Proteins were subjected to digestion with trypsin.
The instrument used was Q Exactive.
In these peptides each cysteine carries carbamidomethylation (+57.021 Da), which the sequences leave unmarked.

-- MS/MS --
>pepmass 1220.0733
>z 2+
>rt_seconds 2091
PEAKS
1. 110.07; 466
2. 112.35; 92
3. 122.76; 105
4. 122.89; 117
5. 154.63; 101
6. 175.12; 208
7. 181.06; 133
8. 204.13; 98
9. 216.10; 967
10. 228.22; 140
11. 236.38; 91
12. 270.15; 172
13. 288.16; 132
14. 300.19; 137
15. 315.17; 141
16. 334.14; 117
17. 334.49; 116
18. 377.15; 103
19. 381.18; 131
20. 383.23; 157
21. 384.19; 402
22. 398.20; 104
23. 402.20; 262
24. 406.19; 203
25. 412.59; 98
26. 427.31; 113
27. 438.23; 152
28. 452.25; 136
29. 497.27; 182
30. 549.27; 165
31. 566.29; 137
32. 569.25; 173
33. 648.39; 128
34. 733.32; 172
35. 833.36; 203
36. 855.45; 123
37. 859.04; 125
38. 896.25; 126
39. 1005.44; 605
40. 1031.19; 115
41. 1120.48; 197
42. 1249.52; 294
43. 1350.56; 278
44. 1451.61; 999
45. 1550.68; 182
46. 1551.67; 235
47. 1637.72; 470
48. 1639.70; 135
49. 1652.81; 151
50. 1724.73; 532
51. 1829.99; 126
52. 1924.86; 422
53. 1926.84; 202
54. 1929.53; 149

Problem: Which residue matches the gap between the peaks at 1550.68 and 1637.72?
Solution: The observed gap, 87.04, agrees with the residue mass of serine (S), 87.03.

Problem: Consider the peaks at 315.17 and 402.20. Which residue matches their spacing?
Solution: Here the gap is 87.03, a match for serine (S) with its residue mass of 87.03.

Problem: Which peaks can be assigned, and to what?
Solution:
* 1451.61 = y12
* 216.10 = b2
* 1005.44 = y8
* 1724.73 = y15
* 1637.72 = y14
* 1924.86 = y17
* 384.19 = b4-H2O
* 1249.52 = y10
* 1350.56 = y11
* 402.20 = b4
* 175.12 = y1
* 833.36 = y6
* 406.19 = y3
* 1120.48 = y9
* 497.27 = b5-H2O
* 1550.68 = y13
* 569.25 = y4
* 270.15 = int SLS-H2O
* 315.17 = b3
* 300.19 = int VSL
* 288.16 = int SLS

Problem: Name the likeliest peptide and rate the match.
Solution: SQVSLSLSSVTTEDTATYYCAR
P(correct): 99%
Lower-ranked matches: none

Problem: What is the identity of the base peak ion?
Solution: For m/z 1451.61, the assignment is y12: the last 12 residues (TTEDTATYYCAR), charge 1+.